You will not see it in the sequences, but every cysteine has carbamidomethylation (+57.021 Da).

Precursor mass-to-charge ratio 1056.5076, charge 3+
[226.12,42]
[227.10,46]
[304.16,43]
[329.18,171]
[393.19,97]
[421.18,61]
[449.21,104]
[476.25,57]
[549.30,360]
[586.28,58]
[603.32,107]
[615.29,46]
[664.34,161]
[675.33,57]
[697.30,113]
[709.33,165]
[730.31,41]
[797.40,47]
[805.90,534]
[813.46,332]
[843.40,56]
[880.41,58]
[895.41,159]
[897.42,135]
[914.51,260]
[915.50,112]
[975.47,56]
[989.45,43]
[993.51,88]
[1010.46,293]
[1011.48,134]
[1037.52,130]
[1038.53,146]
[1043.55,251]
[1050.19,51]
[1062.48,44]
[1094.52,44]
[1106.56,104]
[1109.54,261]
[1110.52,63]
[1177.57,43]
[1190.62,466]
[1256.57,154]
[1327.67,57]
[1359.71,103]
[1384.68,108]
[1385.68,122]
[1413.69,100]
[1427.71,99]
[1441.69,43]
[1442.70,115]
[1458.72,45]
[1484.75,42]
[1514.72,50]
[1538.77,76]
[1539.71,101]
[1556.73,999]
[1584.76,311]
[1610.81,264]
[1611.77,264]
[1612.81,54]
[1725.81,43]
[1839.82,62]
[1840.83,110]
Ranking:
1) RFSFSGNTLVSSSADPEGHFETPIWIER selected as M+1 - 60%
Measured neutral mass: 3166.501 Da (M+1 peak)
Assignments: y2 at 304.16; y4 at 603.32; y6 at 813.46; y7 at 914.51; y8 at 1043.55; y9 at 1190.62; y10 at 1327.67; y10++ at 664.34; y11 at 1384.68; y13 at 1610.81; y13++ at 805.90; y14 at 1725.81; b8 at 897.42; b8++ at 449.21; b14 at 1441.69; b15 at 1556.73; b18 at 1839.82; b20++ at 1062.48; y13-NH3++ at 797.40; y21-NH3++ at 1177.57; b8-NH3 at 880.41; b15-NH3 at 1539.71; precursor-H2O+++ at 1050.19; int PE at 227.10; int NTL at 329.18; int PEGH at 421.18; int PEGHFE at 697.30; y11 M+1 at 1385.68; b14 M+1 at 1442.70; b18 M+1 at 1840.83

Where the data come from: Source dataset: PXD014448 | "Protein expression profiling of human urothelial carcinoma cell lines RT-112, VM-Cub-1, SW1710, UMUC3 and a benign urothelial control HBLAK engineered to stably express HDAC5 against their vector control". Taxon: Homo sapiens. Conditions of this sample: strain: UM-UC-3; material: cultured cells; genotype: HDAC5 overexpression (lentiviral); health: urothelial carcinoma; medium: DMEM GlutaMAX with 10% fetal calf serum. Protease for the digest: trypsin. MS2 spectra: HCD, acquired on Q Exactive.